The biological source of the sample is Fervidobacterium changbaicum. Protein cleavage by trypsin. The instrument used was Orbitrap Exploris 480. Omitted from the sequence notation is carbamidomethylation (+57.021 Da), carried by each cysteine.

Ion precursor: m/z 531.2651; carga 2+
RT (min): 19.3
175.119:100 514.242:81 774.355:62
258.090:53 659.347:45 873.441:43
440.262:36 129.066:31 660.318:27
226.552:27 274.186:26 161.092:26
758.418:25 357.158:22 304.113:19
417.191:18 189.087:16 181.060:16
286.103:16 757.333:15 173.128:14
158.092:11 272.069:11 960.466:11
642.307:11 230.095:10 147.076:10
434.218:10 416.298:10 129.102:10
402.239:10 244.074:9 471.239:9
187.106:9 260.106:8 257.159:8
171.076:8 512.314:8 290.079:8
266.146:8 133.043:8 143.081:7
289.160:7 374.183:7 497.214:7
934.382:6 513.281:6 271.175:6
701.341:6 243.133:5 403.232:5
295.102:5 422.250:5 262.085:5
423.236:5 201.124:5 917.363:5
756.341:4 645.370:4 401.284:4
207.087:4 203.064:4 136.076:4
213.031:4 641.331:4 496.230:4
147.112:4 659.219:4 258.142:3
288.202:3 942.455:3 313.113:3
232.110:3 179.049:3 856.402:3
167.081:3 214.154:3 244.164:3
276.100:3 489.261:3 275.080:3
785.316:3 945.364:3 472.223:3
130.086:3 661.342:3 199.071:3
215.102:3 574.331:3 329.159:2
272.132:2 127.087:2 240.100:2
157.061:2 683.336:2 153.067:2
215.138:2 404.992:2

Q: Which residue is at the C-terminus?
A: Residue: arginine (R).

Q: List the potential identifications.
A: TSDVEQINR
Confidence: 99%
Other contenders: none close

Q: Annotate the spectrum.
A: y(1)-NH3 (158.092); a(2) (161.092); b(2)-H2O (171.076); y(1) (175.119); b(2) (189.087); y(2)-NH3 (272.132); b(3)-H2O (286.103); y(2) (289.160); b(3) (304.113); y(8)-NH3²⁺ (472.223); y(4)-NH3 (513.281); y(5)-H2O (641.331); y(5) (659.347); b(7)-NH3 (756.341); y(6) (758.418); y(7) (873.441); y(8)-H2O (942.455); y(8) (960.466)

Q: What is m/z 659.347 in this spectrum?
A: The m/z 659.347 peak is y(5), meaning the last 5 residues (EQINR), charge 1+.

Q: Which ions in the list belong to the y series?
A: y1, y2, y5, y6, y7 and y8.

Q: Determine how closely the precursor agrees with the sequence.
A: Referenced to the computed m/z of 531.2647, the error is +0.7 ppm.

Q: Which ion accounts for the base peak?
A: For m/z 175.119, the assignment is y(1): the last residue (R), charge 1+.